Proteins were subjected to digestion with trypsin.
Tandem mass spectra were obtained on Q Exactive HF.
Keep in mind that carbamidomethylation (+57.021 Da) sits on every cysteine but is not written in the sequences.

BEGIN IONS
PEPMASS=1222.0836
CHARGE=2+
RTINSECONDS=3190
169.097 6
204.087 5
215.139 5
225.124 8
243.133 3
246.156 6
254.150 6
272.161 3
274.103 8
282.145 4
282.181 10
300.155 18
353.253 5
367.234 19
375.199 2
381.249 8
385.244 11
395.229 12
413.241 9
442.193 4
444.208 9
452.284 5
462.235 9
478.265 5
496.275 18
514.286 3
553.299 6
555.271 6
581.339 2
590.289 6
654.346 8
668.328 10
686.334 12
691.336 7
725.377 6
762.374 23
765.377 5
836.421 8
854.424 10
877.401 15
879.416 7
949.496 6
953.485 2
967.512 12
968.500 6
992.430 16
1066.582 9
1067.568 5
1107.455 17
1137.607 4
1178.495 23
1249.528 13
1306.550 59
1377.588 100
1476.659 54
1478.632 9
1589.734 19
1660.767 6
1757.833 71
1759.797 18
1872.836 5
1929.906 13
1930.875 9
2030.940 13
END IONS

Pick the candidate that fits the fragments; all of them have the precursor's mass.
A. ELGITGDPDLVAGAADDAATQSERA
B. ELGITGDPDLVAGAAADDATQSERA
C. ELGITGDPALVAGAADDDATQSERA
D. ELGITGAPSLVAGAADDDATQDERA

C = ELGITGDPALVAGAADDDATQSERA.

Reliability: 99%
Fragment assignments:
ion	m/z
internal-PA	169.097
a2	215.139
b2-H2O	225.124
b2	243.133
y2	246.156
a3	272.161
internal-TGD	274.103
b3-H2O	282.145
internal-PAL	282.181
b3	300.155
y3	375.199
internal-PALV	381.249
a4	385.244
b4-H2O	395.229
b4	413.241
internal-PALVA	452.284
y4	462.235
b5-H2O	496.275
b5	514.286
b6-H2O	553.299
y5	590.289
b7-H2O	668.328
b7	686.334
y6	691.336
y7	762.374
b8-H2O	765.377
b9-H2O	836.421
b9	854.424
y8	877.401
y18^2+	879.416
b10-H2O	949.496
b10	967.512
y9	992.430
b11	1066.582
y10	1107.455
b12	1137.607
y11	1178.495
y12	1249.528
y13	1306.550
y14	1377.588
y15	1476.659
y16	1589.734
y17	1660.767
y18	1757.833
y19	1872.836
y21	2030.940